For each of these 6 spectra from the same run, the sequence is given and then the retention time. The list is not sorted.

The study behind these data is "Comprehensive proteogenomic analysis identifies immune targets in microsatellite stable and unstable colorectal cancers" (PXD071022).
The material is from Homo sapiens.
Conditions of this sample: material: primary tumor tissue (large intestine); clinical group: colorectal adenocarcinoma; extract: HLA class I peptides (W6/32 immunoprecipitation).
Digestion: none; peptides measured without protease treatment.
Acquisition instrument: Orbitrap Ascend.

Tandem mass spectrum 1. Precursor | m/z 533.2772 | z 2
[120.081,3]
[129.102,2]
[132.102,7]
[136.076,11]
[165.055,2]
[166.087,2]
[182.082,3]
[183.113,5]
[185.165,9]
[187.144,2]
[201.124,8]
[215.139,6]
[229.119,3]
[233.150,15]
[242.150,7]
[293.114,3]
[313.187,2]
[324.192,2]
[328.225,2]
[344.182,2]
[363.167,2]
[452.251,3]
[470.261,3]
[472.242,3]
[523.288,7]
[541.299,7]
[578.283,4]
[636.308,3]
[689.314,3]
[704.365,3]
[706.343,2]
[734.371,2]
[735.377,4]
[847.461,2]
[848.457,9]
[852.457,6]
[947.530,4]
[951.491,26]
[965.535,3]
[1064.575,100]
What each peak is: 132.102: y1 | 136.076: imm Y | 201.124: a2 | 215.139: y2-18 | 229.119: b2 | 233.150: y2 | 313.187: int IQA | 324.192: b3-18 | 344.182: y3-18 | 363.167: int QAY | 452.251: b4-18 | 470.261: b4 | 523.288: b5-18 | 541.299: b5 | 578.283: y5-18 | 704.365: b6 | 706.343: y6-18
Candidate peptides: {"EVIQAYETL": "firm"}
Eluted at 79.2 min

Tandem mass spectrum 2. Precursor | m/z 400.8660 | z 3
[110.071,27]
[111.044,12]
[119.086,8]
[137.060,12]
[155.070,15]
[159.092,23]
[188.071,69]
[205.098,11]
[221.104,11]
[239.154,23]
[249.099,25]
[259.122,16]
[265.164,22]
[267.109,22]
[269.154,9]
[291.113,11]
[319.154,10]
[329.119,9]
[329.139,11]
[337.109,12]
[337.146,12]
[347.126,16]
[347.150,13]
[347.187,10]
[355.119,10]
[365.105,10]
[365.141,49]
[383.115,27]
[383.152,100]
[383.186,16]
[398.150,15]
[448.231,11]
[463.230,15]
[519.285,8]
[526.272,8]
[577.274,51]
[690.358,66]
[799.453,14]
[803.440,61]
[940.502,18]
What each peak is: 110.071: imm H | 159.092: imm W | 205.098: y1 | 398.150: b3 | 448.231: y3 | 526.272: y8-18(2+) | 577.274: y4 | 690.358: y5 | 803.440: y6 | 940.502: y7
Candidate peptides: {"MEHLLERSW": "firm"}
Eluted at 69.0 min

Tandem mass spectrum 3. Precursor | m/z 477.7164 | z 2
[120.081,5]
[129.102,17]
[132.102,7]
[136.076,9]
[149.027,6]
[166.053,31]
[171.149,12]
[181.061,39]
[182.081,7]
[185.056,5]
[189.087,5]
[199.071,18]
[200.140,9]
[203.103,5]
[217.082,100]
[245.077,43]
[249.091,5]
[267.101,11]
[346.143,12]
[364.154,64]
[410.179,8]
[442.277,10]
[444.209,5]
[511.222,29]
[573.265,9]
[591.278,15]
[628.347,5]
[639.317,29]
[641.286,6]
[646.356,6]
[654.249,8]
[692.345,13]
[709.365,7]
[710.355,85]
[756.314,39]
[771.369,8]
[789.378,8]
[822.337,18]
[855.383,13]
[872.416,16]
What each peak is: 120.081: imm F | 166.053: y1 | 200.140: int AK | 203.103: y2-64 | 217.082: a2 | 245.077: b2 | 249.091: y2-18 | 267.101: y2 | 346.143: y3-18 | 364.154: y3 | 444.209: b4 | 511.222: y4 | 573.265: b5-18 | 591.278: b5 | 639.317: y5 | 646.356: y6-64 | 692.345: y6-18 | 710.355: y6 | 771.369: b7-18 | 789.378: b7
Candidate peptides: {"DEAKFPTM[+15.9949]": "firm"}
Eluted at 36.2 min

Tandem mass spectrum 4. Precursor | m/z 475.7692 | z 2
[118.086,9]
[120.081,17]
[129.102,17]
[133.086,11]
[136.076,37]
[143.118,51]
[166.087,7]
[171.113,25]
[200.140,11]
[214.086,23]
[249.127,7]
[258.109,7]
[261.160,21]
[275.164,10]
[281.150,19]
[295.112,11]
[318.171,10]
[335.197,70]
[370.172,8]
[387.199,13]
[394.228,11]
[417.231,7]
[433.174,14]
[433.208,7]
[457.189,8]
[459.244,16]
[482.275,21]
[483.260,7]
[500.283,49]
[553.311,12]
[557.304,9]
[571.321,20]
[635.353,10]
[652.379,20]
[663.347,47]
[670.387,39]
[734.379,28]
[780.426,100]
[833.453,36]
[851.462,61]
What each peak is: 118.086: y1 | 136.076: imm Y | 143.118: a2 | 171.113: b2 | 281.150: y2 | 387.199: int SGNK | 417.231: b8(2+) | 557.304: b6 | 652.379: b7-18 | 670.387: b7 | 780.426: y7 | 833.453: b8 | 851.462: y8
Candidate peptides: {"VASGNKLYV": "firm"}
Eluted at 46.3 min

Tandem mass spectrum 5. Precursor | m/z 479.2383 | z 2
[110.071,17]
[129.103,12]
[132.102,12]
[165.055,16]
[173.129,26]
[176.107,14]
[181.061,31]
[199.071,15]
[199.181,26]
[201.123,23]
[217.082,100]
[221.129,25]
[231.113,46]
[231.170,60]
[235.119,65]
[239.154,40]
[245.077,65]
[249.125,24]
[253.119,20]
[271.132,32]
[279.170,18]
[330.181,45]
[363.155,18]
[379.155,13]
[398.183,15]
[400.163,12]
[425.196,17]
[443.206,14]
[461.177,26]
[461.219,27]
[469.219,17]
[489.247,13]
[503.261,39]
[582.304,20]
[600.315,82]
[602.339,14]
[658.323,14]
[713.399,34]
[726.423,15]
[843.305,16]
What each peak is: 110.071: imm H | 132.102: y1 | 217.082: a2 | 245.077: b2 | 398.183: int PHY | 469.219: int PHYA | 503.261: y4 | 600.315: y5 | 713.399: y6
Candidate peptides: {"DELPHYAL": "firm"}
Eluted at 74.5 min

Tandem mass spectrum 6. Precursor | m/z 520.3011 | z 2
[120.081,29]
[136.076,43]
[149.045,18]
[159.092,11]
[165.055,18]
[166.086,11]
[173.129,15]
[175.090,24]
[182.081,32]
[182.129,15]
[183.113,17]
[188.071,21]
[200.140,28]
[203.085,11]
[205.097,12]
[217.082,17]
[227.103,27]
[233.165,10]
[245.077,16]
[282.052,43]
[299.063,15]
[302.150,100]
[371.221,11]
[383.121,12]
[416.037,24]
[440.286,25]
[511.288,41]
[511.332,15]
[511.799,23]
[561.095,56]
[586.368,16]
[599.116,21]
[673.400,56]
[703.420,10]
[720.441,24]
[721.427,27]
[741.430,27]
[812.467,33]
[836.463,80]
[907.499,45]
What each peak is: 159.092: imm W | 200.140: a2 | 205.097: y1 | 302.150: y2 | 371.221: y6(2+) | 440.286: int PKTL | 720.441: b7-18 | 721.427: b7-17 | 741.430: y6 | 812.467: y7
Candidate peptides: {"QVAPKTLPW": "firm"}
Eluted at 75.8 min